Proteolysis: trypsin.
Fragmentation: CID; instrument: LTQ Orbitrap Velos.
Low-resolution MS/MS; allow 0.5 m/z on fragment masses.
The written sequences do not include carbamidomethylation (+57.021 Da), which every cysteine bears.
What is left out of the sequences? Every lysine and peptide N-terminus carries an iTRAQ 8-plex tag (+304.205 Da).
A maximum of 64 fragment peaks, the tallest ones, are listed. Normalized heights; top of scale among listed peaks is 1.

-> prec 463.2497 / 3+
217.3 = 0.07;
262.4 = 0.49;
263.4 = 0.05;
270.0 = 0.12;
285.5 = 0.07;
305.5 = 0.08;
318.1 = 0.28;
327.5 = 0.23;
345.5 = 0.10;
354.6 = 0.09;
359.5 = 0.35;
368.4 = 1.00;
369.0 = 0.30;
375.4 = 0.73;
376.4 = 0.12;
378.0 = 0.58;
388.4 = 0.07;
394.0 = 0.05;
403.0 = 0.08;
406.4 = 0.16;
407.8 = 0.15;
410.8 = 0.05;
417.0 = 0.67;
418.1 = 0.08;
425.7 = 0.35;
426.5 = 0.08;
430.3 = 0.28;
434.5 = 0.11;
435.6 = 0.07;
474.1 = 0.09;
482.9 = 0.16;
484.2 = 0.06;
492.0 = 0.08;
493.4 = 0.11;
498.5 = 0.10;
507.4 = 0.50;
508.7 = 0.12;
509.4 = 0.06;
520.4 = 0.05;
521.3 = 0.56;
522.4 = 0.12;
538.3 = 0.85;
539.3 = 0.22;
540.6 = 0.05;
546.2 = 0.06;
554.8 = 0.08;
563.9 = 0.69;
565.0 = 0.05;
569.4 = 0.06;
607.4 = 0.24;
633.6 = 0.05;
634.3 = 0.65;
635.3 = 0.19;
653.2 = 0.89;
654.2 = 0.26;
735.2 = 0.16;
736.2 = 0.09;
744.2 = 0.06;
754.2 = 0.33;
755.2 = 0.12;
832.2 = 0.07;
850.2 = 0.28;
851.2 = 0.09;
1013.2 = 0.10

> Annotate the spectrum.
262.4  y_2
270.0  y_4²⁺
318.1  y_5-H2O²⁺ or b_3²⁺
327.5  y_5²⁺
368.4  b_4²⁺
375.4  y_3
376.4  y_3 isotope
378.0  y_6²⁺ or a_1
417.0  b_5-H2O²⁺
425.7  b_5²⁺
434.5  y_7²⁺
492.0  y_8²⁺
498.5  b_6-H2O²⁺
507.4  b_6²⁺
521.3  b_2
522.4  b_2 isotope
538.3  y_4
539.3  y_4 isotope
554.8  b_7-H2O²⁺
563.9  b_7²⁺
607.4  b_8²⁺
634.3  b_3
635.3  b_3 isotope
653.2  y_5
654.2  y_5 isotope
735.2  b_4
736.2  b_4 isotope
754.2  y_6
755.2  y_6 isotope

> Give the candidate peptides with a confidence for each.
TDLTDYLSR
Confidence in the match: 99%

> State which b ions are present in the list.
b2, b3, b4, b5, b6, b7 and b8.

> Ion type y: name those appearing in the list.
y2, y3, y4, y5, y6, y7 and y8.

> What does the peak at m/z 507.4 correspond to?
You are looking at b_6²⁺ at m/z 507.4, which corresponds to the first 6 residues (TDLTDY), charge 2+.